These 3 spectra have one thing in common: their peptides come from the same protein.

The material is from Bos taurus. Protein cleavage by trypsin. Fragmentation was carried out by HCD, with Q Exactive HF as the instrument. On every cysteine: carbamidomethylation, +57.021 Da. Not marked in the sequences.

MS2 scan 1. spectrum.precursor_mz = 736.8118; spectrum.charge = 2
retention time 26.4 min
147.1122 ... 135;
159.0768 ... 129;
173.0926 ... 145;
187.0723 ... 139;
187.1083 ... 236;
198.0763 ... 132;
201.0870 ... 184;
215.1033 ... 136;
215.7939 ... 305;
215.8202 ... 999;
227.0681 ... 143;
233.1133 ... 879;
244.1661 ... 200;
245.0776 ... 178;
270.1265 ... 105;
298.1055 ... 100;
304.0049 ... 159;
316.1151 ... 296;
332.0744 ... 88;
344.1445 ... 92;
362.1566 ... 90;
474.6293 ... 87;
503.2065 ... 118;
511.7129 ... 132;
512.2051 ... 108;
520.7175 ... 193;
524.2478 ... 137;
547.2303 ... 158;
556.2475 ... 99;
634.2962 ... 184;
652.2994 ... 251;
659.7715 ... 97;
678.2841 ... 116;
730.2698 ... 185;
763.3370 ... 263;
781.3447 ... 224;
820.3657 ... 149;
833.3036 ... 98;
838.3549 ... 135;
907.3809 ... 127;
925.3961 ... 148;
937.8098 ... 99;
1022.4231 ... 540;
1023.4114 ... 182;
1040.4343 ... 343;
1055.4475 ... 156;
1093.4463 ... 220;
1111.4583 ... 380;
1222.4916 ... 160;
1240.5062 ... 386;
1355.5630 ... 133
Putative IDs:
  EGSLHQEGSDAEDV (confidence 0.99)
Explained peaks:
a2 159.0768
internal AE-CO 173.0926
b2 187.0723
internal AE 201.0870
y2-H2O 215.1033
internal ED-H2O 227.0681
y2 233.1133
internal ED 245.0776
internal DAE-H2O 298.1055
internal DAE 316.1151
y3-H2O 344.1445
y3 362.1566
b10-H2O^2+ 511.7129
b10-NH3^2+ 512.2051
b10^2+ 520.7175
b5 524.2478
b11-H2O^2+ 547.2303
b6-H2O 634.2962
b6 652.2994
b13^2+ 678.2841
b7-H2O 763.3370
b7 781.3447
b8-H2O 820.3657
b8 838.3549
b9-H2O 907.3809
b9 925.3961
b10-H2O 1022.4231
b10-NH3 1023.4114
b10 1040.4343
b11-H2O 1093.4463
b11 1111.4583
b12-H2O 1222.4916
b12 1240.5062

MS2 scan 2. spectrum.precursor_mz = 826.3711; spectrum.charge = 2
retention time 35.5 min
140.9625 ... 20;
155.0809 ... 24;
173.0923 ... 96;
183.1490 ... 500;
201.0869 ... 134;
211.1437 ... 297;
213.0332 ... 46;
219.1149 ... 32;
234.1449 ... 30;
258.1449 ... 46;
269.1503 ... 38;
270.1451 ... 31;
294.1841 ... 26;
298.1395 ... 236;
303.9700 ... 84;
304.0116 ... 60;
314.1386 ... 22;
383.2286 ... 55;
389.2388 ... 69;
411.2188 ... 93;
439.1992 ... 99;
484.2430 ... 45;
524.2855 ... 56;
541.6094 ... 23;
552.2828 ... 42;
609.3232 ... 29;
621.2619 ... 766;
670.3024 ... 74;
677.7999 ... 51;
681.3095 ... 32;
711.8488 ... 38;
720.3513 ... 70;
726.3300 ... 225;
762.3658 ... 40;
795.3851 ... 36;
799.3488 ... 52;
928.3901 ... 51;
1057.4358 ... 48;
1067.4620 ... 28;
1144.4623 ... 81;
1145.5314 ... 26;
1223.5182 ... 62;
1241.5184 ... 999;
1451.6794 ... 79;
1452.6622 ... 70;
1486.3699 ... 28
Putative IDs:
  AEPLPSEEEGESYSK (confidence 0.99)
Explained peaks:
a2 173.0923
internal PL-CO 183.1490
b2 201.0869
internal PL 211.1437
y2 234.1449
a3 270.1451
b3 298.1395
a4 383.2286
b4 411.2188
y4 484.2430
y11^2+ 621.2619
y6 670.3024
y12^2+ 677.7999
y13^2+ 726.3300
y7 799.3488
y8 928.3901
y9 1057.4358
y10 1144.4623
y11-H2O 1223.5182
y11 1241.5184

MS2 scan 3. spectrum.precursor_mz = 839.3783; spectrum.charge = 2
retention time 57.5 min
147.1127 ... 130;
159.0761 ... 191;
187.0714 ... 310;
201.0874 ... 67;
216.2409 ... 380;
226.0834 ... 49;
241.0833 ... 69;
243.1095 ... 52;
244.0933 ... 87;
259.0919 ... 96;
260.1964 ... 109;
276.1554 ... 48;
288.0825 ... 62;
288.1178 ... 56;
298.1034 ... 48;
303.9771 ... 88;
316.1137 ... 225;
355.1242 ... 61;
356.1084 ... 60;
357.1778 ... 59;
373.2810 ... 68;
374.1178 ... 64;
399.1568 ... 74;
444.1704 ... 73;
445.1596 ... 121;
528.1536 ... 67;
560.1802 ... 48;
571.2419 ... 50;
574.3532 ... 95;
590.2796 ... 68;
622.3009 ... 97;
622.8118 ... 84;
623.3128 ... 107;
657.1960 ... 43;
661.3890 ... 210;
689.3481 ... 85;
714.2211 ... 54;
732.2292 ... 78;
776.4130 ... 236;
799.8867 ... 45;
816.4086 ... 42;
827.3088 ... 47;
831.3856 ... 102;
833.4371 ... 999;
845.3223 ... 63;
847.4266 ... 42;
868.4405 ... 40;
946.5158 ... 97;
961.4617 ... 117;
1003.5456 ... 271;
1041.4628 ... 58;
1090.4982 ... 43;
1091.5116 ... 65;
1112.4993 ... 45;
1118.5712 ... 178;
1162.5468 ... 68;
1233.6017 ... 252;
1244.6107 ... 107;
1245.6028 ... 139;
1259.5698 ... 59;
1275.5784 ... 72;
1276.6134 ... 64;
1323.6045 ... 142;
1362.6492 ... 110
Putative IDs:
  DAEEDDGLGN(+0.98)SSNLLK (confidence 0.95)
Explained peaks:
y1 147.1127
a2 159.0761
b2 187.0714
internal AE 201.0874
internal EE-H2O 241.0833
internal EE 259.0919
y2 260.1964
internal DDG 288.0825
a3 288.1178
b3-H2O 298.1034
b3 316.1137
internal EED-H2O 356.1084
y3 373.2810
internal EED 374.1178
b4 445.1596
b5 560.1802
y5 574.3532
b6-H2O 657.1960
y6 661.3890
b7-H2O 714.2211
b7 732.2292
y7 776.4130
y8-NH3 816.4086
b8-H2O 827.3088
y8 833.4371
b8 845.3223
y9 946.5158
y10 1003.5456
y11 1118.5712
y12 1233.6017
y13 1362.6492

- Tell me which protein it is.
  Proenkephalin-A (PENK, P01211).

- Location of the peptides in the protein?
  DAEEDDGLGNSSNLLK (140-155), EGSLHQEGSDAEDV (165-178), AEPLPSEEEGESYSK (234-248).

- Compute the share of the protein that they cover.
  Sequence coverage: 45/263 residues, 17%.